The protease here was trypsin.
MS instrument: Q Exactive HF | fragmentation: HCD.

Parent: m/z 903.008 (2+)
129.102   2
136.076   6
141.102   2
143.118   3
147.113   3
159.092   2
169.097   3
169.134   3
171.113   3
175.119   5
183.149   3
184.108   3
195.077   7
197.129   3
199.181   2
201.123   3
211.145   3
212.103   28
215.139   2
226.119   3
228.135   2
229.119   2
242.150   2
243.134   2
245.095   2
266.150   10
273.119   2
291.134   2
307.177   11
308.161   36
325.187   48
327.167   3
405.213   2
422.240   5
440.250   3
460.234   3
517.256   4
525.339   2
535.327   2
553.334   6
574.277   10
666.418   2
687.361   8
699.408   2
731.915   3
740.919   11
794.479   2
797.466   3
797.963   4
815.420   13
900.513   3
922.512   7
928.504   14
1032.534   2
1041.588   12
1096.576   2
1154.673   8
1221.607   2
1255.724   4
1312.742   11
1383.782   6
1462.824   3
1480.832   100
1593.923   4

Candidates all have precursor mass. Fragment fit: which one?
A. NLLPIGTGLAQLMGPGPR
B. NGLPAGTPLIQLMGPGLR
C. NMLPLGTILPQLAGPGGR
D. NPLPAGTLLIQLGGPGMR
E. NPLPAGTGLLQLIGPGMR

NPLPAGTLLIQLGGPGMR (D). A count of matched b and y ions gives 3 for A, 1 for B, 1 for C, 19 for D and 14 for E.

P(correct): 99%
Identified fragments: 141.102 int(PA-CO), 143.118 int(LG-CO), 169.097 int(PA), 171.113 int(LG), 175.119 y1, 183.149 int(PL-CO), 184.108 a2, 195.077 b2-NH3, 197.129 int(TL-H2O), 211.145 int(PL), 212.103 b2, 215.139 int(TL), 226.119 int(PAG), 228.135 int(LGG), 242.150 int(IQ), 307.177 b3-H2O, 308.161 b3-NH3, 325.187 b3, 327.167 int(PAGT), 405.213 b4-NH3, 422.240 b4, 440.250 int(PAGTL), 460.234 y4, 517.256 y5, 553.334 int(PAGTLL), 574.277 y6, 687.361 y7, 731.915 y15-H2O 2+, 740.919 y15 2+, 797.466 y16 2+, 797.963 y16 2+ M+1, 815.420 y8, 928.504 y9, 1041.588 y10, 1154.673 y11, 1255.724 y12, 1312.742 y13, 1383.782 y14, 1462.824 y15-H2O, 1480.832 y15, 1593.923 y16